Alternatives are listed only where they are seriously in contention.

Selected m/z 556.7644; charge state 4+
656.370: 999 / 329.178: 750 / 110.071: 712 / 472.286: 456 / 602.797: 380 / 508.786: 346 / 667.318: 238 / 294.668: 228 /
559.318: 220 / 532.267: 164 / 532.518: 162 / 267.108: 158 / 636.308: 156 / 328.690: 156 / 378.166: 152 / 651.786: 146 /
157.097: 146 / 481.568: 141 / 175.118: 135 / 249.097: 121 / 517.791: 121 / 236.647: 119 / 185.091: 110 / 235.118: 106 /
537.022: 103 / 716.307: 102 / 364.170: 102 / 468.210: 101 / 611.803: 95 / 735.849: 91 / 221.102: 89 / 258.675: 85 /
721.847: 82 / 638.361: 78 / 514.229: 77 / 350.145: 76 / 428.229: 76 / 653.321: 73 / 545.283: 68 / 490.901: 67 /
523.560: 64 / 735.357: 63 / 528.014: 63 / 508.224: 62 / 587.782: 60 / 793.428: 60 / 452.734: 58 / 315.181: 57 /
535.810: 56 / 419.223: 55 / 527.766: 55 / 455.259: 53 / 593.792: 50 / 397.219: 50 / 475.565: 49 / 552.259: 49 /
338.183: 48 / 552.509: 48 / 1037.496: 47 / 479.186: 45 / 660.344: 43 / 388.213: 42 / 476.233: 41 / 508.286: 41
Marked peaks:
656.370: y6
329.178: b4-H3PO4++
110.071: Imm-H
472.286: y4
602.797: b9-H3PO4++
667.318: b10-H3PO4++
294.668: b3++
559.318: y5
532.267: p-H3PO4++++
532.518: p-H3PO4++++ iso1
267.108: int EH
636.308: y11++
328.690: y6++
378.166: b4++
651.786: b9++
157.097: int PS-CO
175.118: y1
249.097: int EH-H2O
236.647: y4++
185.091: int PS
235.118: int PH
716.307: b10++
468.210: b6-H2O++
735.849: b11-H3PO4++
638.361: y6-H2O
350.145: int PHD
428.229: b6-H3PO4++
545.283: b8-H3PO4++
523.560: b11+++
735.357: y13++
587.782: y10++
793.428: y7
452.734: y8-H2O++
455.259: y4-NH3
397.219: y7++
552.259: p-H2O++++
552.509: p-NH3++++
1037.496: y9
479.186: int PHDE
388.213: y7-H2O++
Proposed peptides:
* [TMT6plex]-SRDS[Phospho]PTPHDEHPSPLSR (0.98)
Mods: a TMT 6/10/11-plex tag on the N-terminus and phosphorylation on S4
Elemental formula: C87[13C]4H144N28[15N]O34P
Matched intensity: 78%
Bond coverage: 11 of 16
Protein: Zinc finger, C3HC-type containing 1 (zc3hc1, Q08BA2)
Neutral mass: 2223.028 Da

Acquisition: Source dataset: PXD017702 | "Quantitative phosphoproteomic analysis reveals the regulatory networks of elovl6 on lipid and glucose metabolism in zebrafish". The sample analysed here came from Danio rerio. Conditions of this sample: material: liver; extract: IMAC phosphopeptide enrichment; tmt mix: wild type and elovl6 knockout livers. Peptides were produced with trypsin as the protease. Which instrument and fragmentation? Q Exactive Plus and HCD.